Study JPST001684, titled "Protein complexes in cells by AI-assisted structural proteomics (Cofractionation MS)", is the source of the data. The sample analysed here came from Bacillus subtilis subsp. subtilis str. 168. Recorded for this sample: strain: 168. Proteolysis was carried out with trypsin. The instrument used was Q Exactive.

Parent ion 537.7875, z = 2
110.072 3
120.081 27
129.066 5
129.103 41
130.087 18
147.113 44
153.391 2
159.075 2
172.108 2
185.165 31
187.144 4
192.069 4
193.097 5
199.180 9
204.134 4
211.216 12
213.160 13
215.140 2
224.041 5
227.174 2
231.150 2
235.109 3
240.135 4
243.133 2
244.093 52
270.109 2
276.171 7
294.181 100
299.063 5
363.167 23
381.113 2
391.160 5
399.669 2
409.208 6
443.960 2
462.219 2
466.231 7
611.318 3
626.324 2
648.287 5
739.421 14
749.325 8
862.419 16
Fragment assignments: 147.113 y_1 | 204.134 y_2 | 462.219 y_4 | 648.287 y_6 | 749.325 y_7 | 862.419 y_8 | 213.160 b_2 | 129.103 y_1-H2O | 130.087 y_1-NH3 | 185.165 a_2
Candidate: LVLTADEEGK, confident
PTMs: none | Formula: C46H79N11O18 | Calculated mass: 1073.5605 Da | Mass error: -0.0 ppm | Matched intensity: 36% | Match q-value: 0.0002 | From protein: Putative ring-cleaving dioxygenase MhqA (mhqA, O34689) | Protein's organism: Bacillus subtilis | Neutral mass: 1073.560 Da | Order not fixed by the main ion series: L1-V2, A5-D6